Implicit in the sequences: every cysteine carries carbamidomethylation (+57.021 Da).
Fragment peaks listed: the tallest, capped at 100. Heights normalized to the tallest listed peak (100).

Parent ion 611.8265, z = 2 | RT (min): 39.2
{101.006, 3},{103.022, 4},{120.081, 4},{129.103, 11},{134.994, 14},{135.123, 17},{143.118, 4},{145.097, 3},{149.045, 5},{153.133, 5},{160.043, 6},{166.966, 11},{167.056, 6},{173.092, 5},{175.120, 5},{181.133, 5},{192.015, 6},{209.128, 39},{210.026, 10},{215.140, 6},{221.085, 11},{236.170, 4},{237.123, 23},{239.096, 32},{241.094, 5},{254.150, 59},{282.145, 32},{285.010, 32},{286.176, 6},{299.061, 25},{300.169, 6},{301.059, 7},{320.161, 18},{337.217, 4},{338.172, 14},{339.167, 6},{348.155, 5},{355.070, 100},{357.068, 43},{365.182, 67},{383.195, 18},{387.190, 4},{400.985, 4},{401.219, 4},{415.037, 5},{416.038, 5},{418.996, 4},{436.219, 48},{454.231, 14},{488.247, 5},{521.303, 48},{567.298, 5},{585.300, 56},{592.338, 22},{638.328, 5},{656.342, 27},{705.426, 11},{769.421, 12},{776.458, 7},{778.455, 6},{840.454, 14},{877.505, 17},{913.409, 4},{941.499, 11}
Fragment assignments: 153.13 y(1), 656.34 y(5), 769.42 y(6), 840.45 y(7), 383.20 b(4), 454.23 b(5), 135.12 y(1)-H2O, 592.34 y(5)-CH4SO, 638.33 y(5)-H2O, 320.16 y(5)-NH3++, 705.43 y(6)-CH4SO, 776.46 y(7)-CH4SO, 365.18 b(4)-H2O, 436.22 b(5)-H2O
First choice: LDPGAIM(ox)EQVK(+6) - 40%

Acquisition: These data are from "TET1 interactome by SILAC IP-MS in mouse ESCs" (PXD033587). The biological material was derived from Mus musculus. Experimental condition: material: embryonic stem cells; silac mix: Tet1 FLAG IP (light) vs empty vector IP (heavy). Proteins were subjected to digestion with trypsin. Setup: LTQ Orbitrap Velos, HCD.